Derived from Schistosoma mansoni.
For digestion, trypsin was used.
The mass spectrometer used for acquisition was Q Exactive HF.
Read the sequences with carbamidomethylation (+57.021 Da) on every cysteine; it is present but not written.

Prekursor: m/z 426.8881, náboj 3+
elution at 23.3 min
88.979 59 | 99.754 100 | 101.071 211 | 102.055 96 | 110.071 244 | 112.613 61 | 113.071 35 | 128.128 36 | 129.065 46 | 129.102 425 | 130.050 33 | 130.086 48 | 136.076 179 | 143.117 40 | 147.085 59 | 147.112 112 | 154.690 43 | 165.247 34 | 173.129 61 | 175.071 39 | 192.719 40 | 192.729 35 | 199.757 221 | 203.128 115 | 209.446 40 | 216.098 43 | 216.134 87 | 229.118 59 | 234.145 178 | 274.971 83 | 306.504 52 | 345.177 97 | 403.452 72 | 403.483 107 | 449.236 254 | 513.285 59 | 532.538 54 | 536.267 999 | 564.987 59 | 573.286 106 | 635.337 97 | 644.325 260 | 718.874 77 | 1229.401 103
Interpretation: SKLDEAVSSQSK, confident
Mods: none; Calculated monoisotopic mass: 1277.6463 Da; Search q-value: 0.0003; Measured neutral mass: 1277.642 Da
Fragment ions: immonium Q 101.071 | immonium E 102.055 | y1-H2O+ 129.102 | y1-NH3+ 130.086 | y1+ 147.112 | int SS 175.071 | int SQ 216.098 | b2+ 216.134 | int LD 229.118 | y2+ 234.145 | y3-NH3+ 345.177 | y4+ 449.236 | y5+ 536.267 | b5+ 573.286 | y6+ 635.337 | b6+ 644.325